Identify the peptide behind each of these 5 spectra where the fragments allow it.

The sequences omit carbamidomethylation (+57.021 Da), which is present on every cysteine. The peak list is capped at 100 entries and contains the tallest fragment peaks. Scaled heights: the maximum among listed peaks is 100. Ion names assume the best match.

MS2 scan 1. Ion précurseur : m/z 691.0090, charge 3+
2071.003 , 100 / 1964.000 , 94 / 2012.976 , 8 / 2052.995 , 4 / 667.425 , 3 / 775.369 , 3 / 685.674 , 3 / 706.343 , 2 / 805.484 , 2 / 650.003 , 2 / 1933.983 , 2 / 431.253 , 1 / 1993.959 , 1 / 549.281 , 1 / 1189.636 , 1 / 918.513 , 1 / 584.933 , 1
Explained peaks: {"b8++": 431.253, "b6": 667.425, "y7": 706.343, "b9": 918.513, "prec": 2071.003}
First choice: RVLGQLHGGP[+15.9949]SSCSATGTNR (35%)

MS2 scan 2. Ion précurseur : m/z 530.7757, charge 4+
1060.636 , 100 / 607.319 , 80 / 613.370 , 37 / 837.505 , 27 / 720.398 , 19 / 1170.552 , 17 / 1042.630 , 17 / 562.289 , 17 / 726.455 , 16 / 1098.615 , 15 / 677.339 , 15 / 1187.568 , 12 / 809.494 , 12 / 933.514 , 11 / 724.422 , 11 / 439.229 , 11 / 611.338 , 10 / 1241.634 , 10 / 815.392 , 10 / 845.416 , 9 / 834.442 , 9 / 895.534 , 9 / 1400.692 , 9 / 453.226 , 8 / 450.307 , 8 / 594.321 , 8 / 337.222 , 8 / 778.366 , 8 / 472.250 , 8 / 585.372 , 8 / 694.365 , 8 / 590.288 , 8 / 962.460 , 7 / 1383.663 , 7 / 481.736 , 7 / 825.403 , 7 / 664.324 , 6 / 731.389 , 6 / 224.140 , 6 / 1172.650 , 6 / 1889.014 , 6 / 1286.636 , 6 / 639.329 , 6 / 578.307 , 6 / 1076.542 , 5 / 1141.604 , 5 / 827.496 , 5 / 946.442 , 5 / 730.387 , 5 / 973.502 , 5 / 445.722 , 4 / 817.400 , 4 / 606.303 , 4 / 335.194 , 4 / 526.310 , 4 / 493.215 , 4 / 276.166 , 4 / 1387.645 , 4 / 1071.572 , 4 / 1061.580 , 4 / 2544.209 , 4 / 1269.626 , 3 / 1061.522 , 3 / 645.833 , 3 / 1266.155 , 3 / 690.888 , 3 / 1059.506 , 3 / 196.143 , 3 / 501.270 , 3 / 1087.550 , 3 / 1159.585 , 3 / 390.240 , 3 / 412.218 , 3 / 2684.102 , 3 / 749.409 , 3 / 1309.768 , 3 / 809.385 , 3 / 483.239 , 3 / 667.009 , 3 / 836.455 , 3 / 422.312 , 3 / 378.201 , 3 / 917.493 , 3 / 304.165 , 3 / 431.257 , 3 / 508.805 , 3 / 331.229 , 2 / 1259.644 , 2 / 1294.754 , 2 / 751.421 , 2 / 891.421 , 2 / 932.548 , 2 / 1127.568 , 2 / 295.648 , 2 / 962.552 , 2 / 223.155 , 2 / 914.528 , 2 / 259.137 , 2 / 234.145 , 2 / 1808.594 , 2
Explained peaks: {"y2-NH3": 259.137, "y2": 276.166, "y5-NH3++": 295.648, "y5++": 304.165, "internal PQVN": 439.229, "internal HIAM": 453.226, "b8++": 481.736, "y5-NH3": 590.288, "y5": 607.319, "y11-H2O++": 639.329, "b6": 694.365, "y6": 720.398, "b7": 825.403, "y7": 834.442, "y8": 933.514, "b8": 962.460, "b17++": 973.502, "b9": 1059.506, "y9": 1061.580, "y10-NH3": 1141.604, "a10": 1159.585, "b10-NH3": 1170.552, "b10": 1187.568, "b11-NH3": 1269.626, "b11": 1286.636, "b12-NH3": 1383.663, "b12": 1400.692}
First choice: WSVHIAMHPQVNIYS[-18.0106]VTR (85%)

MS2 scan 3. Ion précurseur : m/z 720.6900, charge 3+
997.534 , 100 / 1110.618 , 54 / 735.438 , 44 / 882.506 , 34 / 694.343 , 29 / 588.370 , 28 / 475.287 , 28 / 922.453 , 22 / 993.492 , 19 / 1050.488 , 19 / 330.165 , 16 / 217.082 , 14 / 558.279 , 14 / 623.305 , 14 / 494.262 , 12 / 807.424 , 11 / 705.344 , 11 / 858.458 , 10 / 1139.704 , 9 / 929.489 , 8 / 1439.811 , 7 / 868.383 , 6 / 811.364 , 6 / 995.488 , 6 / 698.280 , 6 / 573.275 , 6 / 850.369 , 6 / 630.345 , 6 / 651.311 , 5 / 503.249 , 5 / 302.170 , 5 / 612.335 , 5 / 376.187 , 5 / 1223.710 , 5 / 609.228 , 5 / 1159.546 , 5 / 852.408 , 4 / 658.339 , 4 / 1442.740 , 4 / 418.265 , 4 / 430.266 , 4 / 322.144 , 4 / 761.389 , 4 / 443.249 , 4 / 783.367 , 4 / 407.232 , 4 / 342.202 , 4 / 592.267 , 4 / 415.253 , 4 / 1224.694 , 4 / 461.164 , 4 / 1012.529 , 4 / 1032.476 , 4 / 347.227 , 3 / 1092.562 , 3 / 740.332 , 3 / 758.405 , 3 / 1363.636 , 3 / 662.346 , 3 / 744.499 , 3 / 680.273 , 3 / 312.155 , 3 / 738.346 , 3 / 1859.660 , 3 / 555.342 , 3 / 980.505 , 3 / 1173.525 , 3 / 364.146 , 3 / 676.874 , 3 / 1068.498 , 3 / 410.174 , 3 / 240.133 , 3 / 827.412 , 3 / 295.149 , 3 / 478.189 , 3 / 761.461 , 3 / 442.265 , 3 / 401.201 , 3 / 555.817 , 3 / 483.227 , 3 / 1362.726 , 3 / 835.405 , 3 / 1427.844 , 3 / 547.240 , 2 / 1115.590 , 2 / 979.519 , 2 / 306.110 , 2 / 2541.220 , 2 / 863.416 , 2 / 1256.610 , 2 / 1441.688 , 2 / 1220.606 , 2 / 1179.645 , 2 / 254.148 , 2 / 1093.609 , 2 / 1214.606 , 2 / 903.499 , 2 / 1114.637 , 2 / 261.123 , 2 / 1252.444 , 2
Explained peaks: {"y5++": 312.155, "b3": 322.144, "internal ESI": 330.165, "internal LAES": 401.201, "y3": 407.232, "y4-CH4SO": 430.266, "internal TSW[+31.9898]A": 478.189, "y4": 494.262, "b5-H2O": 609.228, "y5": 623.305, "y6-CH4SO": 630.345, "b6-H2O": 680.273, "y6": 694.343, "b6": 698.280, "y15-H2O++": 758.405, "a7": 783.367, "y7": 807.424, "b7": 811.364, "b8-H2O": 850.369, "y8-CH4SO": 858.458, "b8": 868.383, "y8": 922.453, "y9-CH4SO": 929.489, "y9": 993.492, "b10-H2O": 1050.488, "b10": 1068.498, "y10": 1092.562, "y11-CH4SO": 1115.590, "b12-H2O": 1220.606}
First choice: GYTSW[+31.9898]AIGLSVADLAESIM[+15.9949]K (85%)

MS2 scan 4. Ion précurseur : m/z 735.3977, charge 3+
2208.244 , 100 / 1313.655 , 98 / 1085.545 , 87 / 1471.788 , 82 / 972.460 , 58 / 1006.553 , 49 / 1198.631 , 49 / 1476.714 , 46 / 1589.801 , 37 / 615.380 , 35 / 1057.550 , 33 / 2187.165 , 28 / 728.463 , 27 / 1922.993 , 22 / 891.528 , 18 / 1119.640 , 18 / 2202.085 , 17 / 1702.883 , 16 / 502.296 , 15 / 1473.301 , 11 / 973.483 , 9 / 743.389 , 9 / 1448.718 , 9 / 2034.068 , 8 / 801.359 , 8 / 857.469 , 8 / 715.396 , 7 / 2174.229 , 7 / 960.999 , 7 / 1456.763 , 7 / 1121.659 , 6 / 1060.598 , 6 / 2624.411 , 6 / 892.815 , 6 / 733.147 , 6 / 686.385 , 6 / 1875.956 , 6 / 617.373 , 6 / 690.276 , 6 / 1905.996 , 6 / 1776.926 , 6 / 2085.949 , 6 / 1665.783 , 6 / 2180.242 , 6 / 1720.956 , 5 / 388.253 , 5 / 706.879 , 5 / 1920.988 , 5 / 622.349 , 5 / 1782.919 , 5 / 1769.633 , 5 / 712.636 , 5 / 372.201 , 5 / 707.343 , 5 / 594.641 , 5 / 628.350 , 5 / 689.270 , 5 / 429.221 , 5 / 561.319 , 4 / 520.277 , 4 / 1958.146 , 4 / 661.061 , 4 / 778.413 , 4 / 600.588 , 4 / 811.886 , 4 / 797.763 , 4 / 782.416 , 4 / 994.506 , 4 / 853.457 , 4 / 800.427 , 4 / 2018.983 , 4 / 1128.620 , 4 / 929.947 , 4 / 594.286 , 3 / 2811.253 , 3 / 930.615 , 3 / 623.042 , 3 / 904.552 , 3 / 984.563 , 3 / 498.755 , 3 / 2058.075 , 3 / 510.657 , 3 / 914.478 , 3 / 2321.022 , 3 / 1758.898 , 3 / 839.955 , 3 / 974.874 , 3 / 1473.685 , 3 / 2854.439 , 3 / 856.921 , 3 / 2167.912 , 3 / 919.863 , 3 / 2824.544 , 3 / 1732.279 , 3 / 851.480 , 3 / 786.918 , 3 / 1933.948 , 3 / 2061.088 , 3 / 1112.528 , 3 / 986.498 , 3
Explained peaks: {"b7++": 372.201, "y3": 388.253, "b9++": 429.221, "y4": 502.296, "y5": 615.380, "a7": 715.396, "y6": 728.463, "b7": 743.389, "y7": 891.528, "y17++": 960.999, "b10": 972.460, "y8": 1006.553, "a11": 1057.550, "b11": 1085.545, "y9": 1119.640, "b12": 1198.631, "b13": 1313.655, "a14": 1448.718, "b14": 1476.714, "b15": 1589.801, "b16": 1702.883, "y17": 1920.988, "y18": 2034.068, "b19": 2058.075}
First choice: GLIHANHGGDIIDYLLNQLK (99%)

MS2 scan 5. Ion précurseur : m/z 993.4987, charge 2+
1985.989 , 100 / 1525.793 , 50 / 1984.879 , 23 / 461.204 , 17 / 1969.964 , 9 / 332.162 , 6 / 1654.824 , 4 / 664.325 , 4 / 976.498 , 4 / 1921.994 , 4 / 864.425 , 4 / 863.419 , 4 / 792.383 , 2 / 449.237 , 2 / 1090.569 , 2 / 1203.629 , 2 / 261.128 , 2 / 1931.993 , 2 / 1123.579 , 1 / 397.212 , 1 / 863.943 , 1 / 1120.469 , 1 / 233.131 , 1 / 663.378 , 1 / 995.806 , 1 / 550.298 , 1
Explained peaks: {"a2": 233.131, "b2": 261.128, "b3": 332.162, "y5": 449.237, "b4": 461.204, "internal PPQNL": 550.298, "internal PPQNLI": 663.378, "y7": 664.325, "y8": 792.383, "y9": 863.419, "y9 isotope": 864.425, "y10": 976.498, "b10": 1123.579, "y12": 1203.629, "y15": 1525.793, "y16": 1654.824, "prec": 1985.989}
First choice: M[+15.9949]LAEPPQNLIAQSQSGTGK (99%)

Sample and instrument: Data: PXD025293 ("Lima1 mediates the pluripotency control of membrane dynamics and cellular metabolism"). Sample source (organism): Mus musculus. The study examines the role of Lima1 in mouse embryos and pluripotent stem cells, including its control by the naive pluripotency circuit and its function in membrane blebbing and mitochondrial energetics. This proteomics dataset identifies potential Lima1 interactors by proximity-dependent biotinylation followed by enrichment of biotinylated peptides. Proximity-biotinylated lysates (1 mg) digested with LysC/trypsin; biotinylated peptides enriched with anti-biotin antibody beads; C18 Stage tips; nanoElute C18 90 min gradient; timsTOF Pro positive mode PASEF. Enzyme: trypsin. The instrument was timsTOF Pro. Note that fragments of known charge are reported as if singly charged.